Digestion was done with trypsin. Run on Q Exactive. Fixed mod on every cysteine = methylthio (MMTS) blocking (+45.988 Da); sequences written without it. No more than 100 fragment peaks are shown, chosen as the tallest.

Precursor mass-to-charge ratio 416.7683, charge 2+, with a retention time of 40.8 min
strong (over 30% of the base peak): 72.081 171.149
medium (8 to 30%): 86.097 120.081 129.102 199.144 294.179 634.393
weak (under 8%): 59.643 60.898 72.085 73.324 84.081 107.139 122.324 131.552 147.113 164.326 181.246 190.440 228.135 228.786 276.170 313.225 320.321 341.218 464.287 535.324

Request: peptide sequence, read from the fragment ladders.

Precursor m/z = 416.7683, charge = 2+, neutral mass = 831.522 Da.

Start at 19.018 (water plus a proton) and follow the y series from the C-terminus:
y1 147.113: +128.095 = K
y2 294.179: +147.066 = F
y4 464.287: +170.108 = a mass that would fit A + V, or G + L/I
y5 535.324: +71.037 = A
y6 634.393: +99.069 = V
Final y -> MH+: 198.14 = tentatively V + V

The steps fix {198.14}VA{170.108}FK, where a mass stands for residues that they leave open.

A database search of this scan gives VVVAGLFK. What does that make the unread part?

VV accounts for the 198.14 gap (calc. 198.137).
GL accounts for the 170.108 gap (calc. 170.106).
The peptide's calculated mass is 831.522 Da.

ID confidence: almost certain, 99%
Peak labels: imm(V) at 72.08, a2 at 171.15, b2 at 199.14, y2 at 294.18, y6 at 634.39, imm(L/I) at 86.10, imm(F) at 120.08, y1-H2O at 129.10, VAG internal at 228.14, y5 at 535.32, y4 at 464.29, y1 at 147.11, imm(K-NH3) at 84.08, VAGL internal at 341.22, y2-H2O at 276.17